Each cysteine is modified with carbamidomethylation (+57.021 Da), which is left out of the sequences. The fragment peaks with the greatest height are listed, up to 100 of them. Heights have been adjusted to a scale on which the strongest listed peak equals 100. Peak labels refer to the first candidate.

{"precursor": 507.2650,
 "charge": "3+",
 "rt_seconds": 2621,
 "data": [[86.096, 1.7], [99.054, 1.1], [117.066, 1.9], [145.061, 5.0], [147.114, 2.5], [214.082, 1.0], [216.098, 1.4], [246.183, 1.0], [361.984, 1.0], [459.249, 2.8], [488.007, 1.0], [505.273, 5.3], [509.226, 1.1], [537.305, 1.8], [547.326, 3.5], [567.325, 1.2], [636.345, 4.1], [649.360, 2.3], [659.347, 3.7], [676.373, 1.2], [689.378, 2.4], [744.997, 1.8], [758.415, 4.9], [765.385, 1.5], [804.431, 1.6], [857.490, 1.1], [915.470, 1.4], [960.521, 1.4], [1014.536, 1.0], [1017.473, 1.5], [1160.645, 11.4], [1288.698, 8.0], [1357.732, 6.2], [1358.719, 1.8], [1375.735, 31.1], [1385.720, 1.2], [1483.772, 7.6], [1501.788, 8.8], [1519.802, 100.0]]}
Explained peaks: 147.11 y1+ +K | 246.18 y2+ +V | 547.33 y5+ +GMI | 676.37 y6+ +E | 804.43 y7+ +Q | 960.52 y8+ +R | 537.31 y9++ +L | 1160.65 y10+ +S | 1288.70 y11+ +Q | 1375.74 y12+ +S | 459.25 y12+++ | 145.06 b2+ +GS | 659.35 y6-NH3+ | 636.35 y11-NH3++ | 1357.73 y12-H2O+ | 1358.72 y12-NH3+ | 214.08 b3-H2O+ | 117.07 a2+ | 86.10 imm L/I
Best candidate: GSSQSLRQEGMIVK [very strong]
Chemical formula: C62H110N20O22S; Precursor error: -6.1 ppm; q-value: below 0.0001; Measured neutral mass: 1518.773 Da; Residues the ladder does not order: G1-S2, G10-I12

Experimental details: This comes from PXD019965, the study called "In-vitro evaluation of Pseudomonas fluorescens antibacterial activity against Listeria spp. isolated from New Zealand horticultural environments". The sample comes from Pseudomonas fluorescens. Digested with trypsin. Measurements were performed with TripleTOF 6600 as the instrument.